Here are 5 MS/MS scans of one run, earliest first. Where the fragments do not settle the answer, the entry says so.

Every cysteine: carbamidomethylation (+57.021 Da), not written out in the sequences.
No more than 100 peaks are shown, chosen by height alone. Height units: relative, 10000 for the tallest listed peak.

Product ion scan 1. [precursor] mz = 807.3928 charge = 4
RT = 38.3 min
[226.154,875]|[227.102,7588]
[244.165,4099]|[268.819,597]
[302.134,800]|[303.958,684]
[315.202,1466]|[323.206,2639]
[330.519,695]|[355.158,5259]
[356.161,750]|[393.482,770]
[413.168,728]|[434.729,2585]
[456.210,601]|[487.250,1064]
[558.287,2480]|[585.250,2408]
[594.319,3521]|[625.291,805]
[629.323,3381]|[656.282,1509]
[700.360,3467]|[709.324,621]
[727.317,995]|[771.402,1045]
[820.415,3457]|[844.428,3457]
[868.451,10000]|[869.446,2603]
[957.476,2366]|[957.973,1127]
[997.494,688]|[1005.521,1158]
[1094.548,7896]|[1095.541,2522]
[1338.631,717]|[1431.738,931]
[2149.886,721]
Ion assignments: y(2)-18 226.154; int EP 227.102; y(2) 244.165; int TEA 302.134; y(3) 315.202; int PPK 323.206; int PEQ 355.158; int PEQ isotope 356.161; y(10)^2+ 434.729; int PEQT 456.210; y(5) 487.250; y(6) 558.287; int PEQTE 585.250; int PPKAAE 594.319; y(7) 629.323; b(6) 656.282; y(8) 700.360; y(9) 771.402; y(18)^2+ 844.428; y(10) 868.451; y(20)^2+ 957.476; y(20)^2+ isotope 957.973; y(11) 997.494; y(12) 1094.548; y(12) isotope 1095.541
Best hit: AEPEQTEAAAEGKPEPPKAAEPEPAAAAGDAPK selected as M+1 [very likely]
Taxon: Felis catus
Neutral mass: 3225.542 Da (M+1 peak)

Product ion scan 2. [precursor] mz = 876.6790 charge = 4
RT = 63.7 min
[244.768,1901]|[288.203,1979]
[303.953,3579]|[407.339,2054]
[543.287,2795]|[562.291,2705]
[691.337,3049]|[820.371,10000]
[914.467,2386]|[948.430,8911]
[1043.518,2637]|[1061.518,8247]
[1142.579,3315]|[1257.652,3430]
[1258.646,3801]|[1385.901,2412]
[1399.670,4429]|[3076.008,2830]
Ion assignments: b(5) 543.287; y(5) 562.291; y(6) 691.337; y(7) 820.371; b(9) 914.467; y(8) 948.430; b(10) 1043.518; y(9) 1061.518; b(11) 1142.579; y(11) 1257.652; y(11) isotope 1258.646; b(13) 1399.670
Best hit: RGTVEGSVQEVQEEKEAEASTPVLQEESSVNR selected as M+2 [very likely]
Taxon: Felis catus
Neutral mass: 3502.687 Da (M+2 peak)

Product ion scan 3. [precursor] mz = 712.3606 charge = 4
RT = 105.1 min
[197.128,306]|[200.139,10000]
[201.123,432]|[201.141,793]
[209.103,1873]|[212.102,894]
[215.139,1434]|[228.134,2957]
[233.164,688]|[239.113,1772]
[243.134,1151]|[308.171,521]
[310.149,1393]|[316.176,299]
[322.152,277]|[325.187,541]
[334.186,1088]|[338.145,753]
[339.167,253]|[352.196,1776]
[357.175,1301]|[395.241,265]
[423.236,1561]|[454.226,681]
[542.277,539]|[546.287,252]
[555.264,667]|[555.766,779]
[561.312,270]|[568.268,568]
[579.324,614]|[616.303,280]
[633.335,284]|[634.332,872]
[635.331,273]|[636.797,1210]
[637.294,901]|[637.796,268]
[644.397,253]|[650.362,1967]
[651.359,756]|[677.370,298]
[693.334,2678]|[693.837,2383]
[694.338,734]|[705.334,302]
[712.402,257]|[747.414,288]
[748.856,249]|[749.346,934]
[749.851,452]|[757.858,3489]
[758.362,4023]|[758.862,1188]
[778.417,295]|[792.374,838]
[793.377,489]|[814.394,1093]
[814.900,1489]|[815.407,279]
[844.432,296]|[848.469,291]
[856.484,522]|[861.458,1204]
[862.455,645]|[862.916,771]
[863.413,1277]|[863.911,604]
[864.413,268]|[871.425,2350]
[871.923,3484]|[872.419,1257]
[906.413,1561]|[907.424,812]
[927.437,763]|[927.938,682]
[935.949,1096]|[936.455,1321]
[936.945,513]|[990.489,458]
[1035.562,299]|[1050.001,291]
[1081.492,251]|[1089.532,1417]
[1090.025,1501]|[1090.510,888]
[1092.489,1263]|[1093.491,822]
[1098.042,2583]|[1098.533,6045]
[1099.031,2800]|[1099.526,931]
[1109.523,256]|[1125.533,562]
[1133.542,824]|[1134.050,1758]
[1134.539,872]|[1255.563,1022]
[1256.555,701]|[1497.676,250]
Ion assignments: int IT-18 197.128; a(2) 200.139; a(2) isotope 201.141; int HA 209.103; int PN 212.102; int IT 215.139; b(2) 228.134; int TH 239.113; int LE 243.134; int THA 310.149; int PNL 325.187; int ITH-18 334.186; int NLE-18 339.167; int ITH 352.196; int NLE 357.175; int ITHA 423.236; int PNLE 454.226; y(4)-17 542.277; y(8)^2+ 555.264; y(8)^2+ isotope 555.766; b(5)-18 561.312; int PNLEN 568.268; b(5) 579.324; b(6)-17 633.335; b(6)-17 isotope 634.332; b(6)-17 2nd isotope 635.331; y(9)^2+ 636.797; y(9)^2+ isotope 637.294; y(9)^2+ 2nd isotope 637.796; b(6) 650.362; y(10)^2+ 693.334; y(10)^2+ isotope 693.837; y(10)^2+ 2nd isotope 694.338; b(7) 747.414; y(11)-18^2+ 748.856; y(11)-17^2+ 749.346; y(11)-17^2+ isotope 749.851; y(11)^2+ 757.858; y(11)^2+ isotope 758.362; y(11)^2+ 2nd isotope 758.862; b(14)-17^2+ 778.417; y(6)-17 792.374; y(6)-17 isotope 793.377; y(12)^2+ 814.394; y(12)^2+ isotope 814.900; y(12)^2+ 2nd isotope 815.407; b(8)-17 844.432; b(8) 861.458; b(8) isotope 862.455; y(13)-17^2+ 862.916; y(13)-17^2+ isotope 863.413; y(13)-17^2+ 2nd isotope 863.911; y(13)-17^2+ 3rd isotope 864.413; y(13)^2+ 871.425; y(13)^2+ isotope 871.923; y(13)^2+ 2nd isotope 872.419; y(7)-17 906.413; y(7)-17 isotope 907.424; y(14)-17^2+ 927.437; y(14)-17^2+ isotope 927.938; y(14)^2+ 935.949; y(14)^2+ isotope 936.455; y(17)-17^2+ 1089.532; y(17)-17^2+ isotope 1090.025; y(8)-17 1092.489; y(8)-17 isotope 1093.491; y(17)^2+ 1098.042; y(8) 1109.523; y(18)^2+ 1133.542; y(18)^2+ isotope 1134.050; y(9)-17 1255.563; y(11)-17 1497.676
Best hit: NIITHAPNLENIELYWNSYNNRR selected as M+2 [toss-up] or NIITHAPN(+0.98)LENIELYWNSYNNRR selected as M+1 [long shot] or NIITHAPNLEN(+0.98)IELYWNSYNNRR selected as M+1 [long shot]
Taxon: Felis catus
Neutral mass: 2845.413 Da (M+2 peak)

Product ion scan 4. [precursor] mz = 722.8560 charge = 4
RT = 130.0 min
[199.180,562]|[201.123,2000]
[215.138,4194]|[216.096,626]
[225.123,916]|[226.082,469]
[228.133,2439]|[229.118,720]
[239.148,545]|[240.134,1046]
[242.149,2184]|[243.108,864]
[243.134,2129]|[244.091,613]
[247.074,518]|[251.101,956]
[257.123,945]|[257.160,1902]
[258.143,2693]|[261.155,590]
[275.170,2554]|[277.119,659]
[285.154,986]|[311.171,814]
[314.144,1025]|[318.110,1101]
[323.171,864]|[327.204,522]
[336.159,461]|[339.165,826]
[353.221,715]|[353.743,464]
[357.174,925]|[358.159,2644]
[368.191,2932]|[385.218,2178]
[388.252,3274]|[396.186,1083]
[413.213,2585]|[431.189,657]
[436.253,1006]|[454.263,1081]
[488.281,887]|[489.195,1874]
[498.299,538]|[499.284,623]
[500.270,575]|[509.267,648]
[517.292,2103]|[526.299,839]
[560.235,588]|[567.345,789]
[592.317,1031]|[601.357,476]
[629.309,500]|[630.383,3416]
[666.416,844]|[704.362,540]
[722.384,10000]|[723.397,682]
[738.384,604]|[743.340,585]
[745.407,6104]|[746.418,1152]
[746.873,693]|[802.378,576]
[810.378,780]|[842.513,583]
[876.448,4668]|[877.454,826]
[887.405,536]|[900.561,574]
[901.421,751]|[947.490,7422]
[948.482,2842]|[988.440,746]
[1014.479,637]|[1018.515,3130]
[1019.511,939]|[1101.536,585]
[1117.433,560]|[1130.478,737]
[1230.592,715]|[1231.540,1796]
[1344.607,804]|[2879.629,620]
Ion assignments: int N(+0.98)L-28 201.123; int LT 215.138; int EL-18 225.123; int N(+0.98)L 229.118; int LQ 242.149; int GQG 243.108; int EL 243.134; int MD 247.074; b(3) 257.123; y(2)-18 257.160; y(2)-17 258.143; y(2) 275.170; int QGV 285.154; b(4) 314.144; int AMD 318.110; int LEN(+0.98) 358.159; a(5) 385.218; y(3) 388.252; b(5)-17 396.186; b(5) 413.213; a(6) 498.299; y(4)-18 499.284; y(4)-17 500.270; b(6)-17 509.267; y(4) 517.292; b(6) 526.299; y(5) 630.383; b(8)-18 738.384; y(6) 745.407; y(7) 876.448; y(7) isotope 877.454; y(8) 947.490; b(10) 1014.479; y(9) 1018.515; y(9) isotope 1019.511
Best hit: AGQGVLTEEEEKELEN(+0.98)LAAMDLELQK [toss-up] or AGQGVLTEEEEKELENLAAMDLELQK selected as M+1 [long shot]
Taxon: Felis catus
Neutral mass: 2887.395 Da

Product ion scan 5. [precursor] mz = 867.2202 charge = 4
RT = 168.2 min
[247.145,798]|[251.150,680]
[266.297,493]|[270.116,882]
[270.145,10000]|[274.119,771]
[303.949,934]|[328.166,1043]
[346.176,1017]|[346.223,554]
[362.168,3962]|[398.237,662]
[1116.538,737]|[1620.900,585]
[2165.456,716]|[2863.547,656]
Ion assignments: b(2) 247.145; int IH 251.150; y(3) 270.145; int PTF-18 328.166; int PTF 346.176; b(3) 362.168; y(4) 398.237; b(9)-18 1116.538
Best hit: FVDWPTFLQENVVYILAARPNSAAIHLKPPG selected as M+2 [toss-up] or FVDWPTFLQEN(+0.98)VVYILAARPNSAAIHLKPPG selected as M+1 [long shot] or FVDWPTFLQENVVYILAARPN(+0.98)SAAIHLKPPG selected as M+1 [long shot]
Neutral mass: 3464.852 Da (M+2 peak)

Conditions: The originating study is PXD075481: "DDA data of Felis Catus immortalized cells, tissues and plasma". The sample comes from Felis catus. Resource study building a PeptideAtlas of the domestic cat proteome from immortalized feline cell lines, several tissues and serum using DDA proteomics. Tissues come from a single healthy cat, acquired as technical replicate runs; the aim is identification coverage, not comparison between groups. Tissue homogenized in 8 M urea, reduced (TCEP), alkylated (iodoacetamide), trypsin digested, C18 cleaned; nanoLC DDA on Q Exactive HF, mostly 4 h gradients, three replicate runs per tissue. Conditions of this sample: material: brain tissue; health: healthy. The digest was prepared with trypsin. The fragmentation method was HCD, and the measurements were made on Q Exactive HF.